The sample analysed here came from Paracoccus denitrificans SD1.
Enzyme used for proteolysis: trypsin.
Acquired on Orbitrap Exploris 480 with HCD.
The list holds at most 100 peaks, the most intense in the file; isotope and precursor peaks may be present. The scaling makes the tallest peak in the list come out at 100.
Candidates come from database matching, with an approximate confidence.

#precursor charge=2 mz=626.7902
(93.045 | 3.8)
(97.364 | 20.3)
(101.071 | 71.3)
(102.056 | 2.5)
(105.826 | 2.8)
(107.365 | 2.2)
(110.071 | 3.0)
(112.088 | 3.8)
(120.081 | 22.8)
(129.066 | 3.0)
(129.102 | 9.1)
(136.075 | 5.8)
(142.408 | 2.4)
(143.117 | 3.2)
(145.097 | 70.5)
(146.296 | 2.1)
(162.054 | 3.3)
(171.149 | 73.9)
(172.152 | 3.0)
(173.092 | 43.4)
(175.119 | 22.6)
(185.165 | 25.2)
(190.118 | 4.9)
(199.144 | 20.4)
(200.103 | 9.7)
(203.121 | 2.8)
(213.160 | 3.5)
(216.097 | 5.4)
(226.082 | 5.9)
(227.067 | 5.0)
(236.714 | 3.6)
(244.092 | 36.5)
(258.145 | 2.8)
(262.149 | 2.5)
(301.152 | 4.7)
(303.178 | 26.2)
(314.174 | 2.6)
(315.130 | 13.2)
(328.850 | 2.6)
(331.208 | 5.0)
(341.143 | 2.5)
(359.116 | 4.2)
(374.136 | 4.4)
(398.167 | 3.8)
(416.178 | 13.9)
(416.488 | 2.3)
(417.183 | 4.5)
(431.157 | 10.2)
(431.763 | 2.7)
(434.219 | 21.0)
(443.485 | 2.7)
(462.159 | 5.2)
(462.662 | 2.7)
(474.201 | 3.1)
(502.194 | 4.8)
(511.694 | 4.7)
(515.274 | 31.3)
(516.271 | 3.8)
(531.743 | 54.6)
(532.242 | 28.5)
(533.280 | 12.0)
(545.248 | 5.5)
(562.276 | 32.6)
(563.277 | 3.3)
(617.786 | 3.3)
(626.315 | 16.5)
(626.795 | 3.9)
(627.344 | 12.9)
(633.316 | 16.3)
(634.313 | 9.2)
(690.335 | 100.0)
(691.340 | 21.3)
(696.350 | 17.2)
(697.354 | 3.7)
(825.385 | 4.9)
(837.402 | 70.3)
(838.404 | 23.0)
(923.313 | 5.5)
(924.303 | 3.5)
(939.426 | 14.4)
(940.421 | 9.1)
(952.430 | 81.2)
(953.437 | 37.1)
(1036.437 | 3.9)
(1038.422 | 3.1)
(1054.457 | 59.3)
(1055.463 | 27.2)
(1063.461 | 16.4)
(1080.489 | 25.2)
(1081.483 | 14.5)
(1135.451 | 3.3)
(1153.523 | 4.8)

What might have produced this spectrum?
TAQDFGAQMGAR
Est. probability: 99%

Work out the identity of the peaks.
175.12 (y1); 303.18 (y3); 434.22 (y4); 562.28 (y5); 633.32 (y6); 690.34 (y7); 837.40 (y8); 952.43 (y9); 1080.49 (y10); 173.09 (b2); 301.15 (b3); 416.18 (b4); 545.25 (y5-NH3); 1063.46 (y10-NH3); 531.74 (y10-H2O(2+)); 398.17 (b4-H2O); 145.10 (a2); 617.79 (precursor-H2O(2+)); 626.80 (precursor(2+)); 129.07 (internal-GA); 200.10 (internal-AQ); 216.10 (internal-QD-CO); 244.09 (internal-QD); 315.13 (internal-AQD); 101.07 (imm(Q)); 112.09 (imm(R-NH3)); 120.08 (imm(F)); 417.18 (b4 13C); 532.24 (y10-H2O(2+) 13C); 563.28 (y5 13C); 691.34 (y7 13C); 838.40 (y8 13C); 953.44 (y9 13C)

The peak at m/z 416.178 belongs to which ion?
Identity of m/z 416.178: b4 - the first 4 residues (TAQD), charge 1+.

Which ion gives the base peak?
The ion y7 gives the peak at m/z 690.335; it corresponds to the last 7 residues (GAQMGAR), charge 1+.

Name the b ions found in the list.
b2, b3 and b4.